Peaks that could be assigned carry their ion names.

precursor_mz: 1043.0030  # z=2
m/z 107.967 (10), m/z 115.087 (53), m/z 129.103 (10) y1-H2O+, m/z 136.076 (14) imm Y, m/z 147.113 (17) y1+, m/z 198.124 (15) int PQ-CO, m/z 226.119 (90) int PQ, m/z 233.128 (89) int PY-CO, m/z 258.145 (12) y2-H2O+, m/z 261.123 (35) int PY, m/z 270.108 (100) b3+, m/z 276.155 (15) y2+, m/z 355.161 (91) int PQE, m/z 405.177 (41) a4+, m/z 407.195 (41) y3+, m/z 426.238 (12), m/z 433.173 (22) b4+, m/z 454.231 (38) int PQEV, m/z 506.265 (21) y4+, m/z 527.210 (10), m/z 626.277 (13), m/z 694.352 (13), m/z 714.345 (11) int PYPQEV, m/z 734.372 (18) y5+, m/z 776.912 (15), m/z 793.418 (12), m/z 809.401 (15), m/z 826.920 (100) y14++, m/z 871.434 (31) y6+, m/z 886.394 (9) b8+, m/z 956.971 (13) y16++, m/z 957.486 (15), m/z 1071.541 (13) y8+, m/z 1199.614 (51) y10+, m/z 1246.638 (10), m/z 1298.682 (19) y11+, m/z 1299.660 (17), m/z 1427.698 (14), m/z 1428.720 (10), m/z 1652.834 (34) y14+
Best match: GDPYPQEVGATVHK[Succinyl]VMEK, 99%
Mods: succinylation on K14; Elemental formula: C91H141N23O31S; Theoretical neutral mass: 2083.9885 Da; Mass error: +1.4 ppm; Cleavages seen: 12 of 17; Source protein: Ferrochelatase, mitochondrial (Fech, P22315); Taxon: Mus musculus

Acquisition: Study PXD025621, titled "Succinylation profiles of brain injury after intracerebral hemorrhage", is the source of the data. Source organism: Mus musculus. Sample details: strain: C57BL/6; material: brain tissue; treatment: sham (saline injection); time: 3 days after surgery; extract: succinyllysine-enriched peptides. Enzymatic digestion was performed using trypsin. Fragment spectra were generated by HCD and measured on Q Exactive HF.